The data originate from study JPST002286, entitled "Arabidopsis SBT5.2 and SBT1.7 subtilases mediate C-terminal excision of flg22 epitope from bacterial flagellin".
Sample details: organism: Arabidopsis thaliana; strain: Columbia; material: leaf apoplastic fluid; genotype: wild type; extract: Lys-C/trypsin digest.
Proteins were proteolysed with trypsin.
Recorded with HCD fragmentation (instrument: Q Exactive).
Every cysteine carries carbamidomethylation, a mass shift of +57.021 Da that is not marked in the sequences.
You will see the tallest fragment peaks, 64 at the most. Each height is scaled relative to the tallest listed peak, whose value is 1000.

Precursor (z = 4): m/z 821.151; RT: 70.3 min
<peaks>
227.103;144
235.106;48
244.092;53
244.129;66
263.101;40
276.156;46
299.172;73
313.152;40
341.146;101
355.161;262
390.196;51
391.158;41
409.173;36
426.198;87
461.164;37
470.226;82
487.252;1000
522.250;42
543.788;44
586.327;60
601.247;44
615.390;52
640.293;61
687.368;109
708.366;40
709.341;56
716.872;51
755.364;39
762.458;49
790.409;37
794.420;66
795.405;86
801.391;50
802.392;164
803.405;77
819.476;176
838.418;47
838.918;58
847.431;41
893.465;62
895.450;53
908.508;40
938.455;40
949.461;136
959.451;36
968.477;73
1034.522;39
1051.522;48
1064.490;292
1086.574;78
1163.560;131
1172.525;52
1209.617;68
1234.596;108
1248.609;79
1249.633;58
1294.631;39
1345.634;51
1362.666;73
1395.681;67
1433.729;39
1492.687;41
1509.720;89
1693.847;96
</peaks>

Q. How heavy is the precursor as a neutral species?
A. 3280.575 Da. Working: subtract the proton mass 1.00728 from the m/z, then multiply by 4.

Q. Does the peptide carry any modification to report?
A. The answer is no.

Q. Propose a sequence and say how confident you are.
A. AINTGWLHPSINQFNPEQAVDFDTVPNEK
Probability: 0.99

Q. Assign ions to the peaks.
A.
- y2, 276.16
- y3, 390.20
- y4, 487.25
- y4(2+), 244.13
- y6, 687.37
- y7, 802.39
- y8, 949.46
- y9, 1064.49
- y10, 1163.56
- y11, 1234.60
- y12, 1362.67
- b3, 299.17
- b8, 893.47
- b13(2+), 716.87
- b14(2+), 790.41
- b15, 1693.85
- b15(2+), 847.43
- y4-NH3, 470.23
- y12-NH3, 1345.63
- b15-H2O(2+), 838.42
- b15-NH3(2+), 838.92
- internal-PE, 227.10
- internal-DF-CO, 235.11
- internal-NE, 244.09
- internal-DF, 263.10
- internal-NPE, 341.15
- internal-PEQ, 355.16
- internal-PEQA, 426.20
- internal-PEQAVD, 640.29

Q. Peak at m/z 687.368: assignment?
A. The ion y6 gives the peak at m/z 687.368; it corresponds to the last 6 residues (TVPNEK), charge 1+.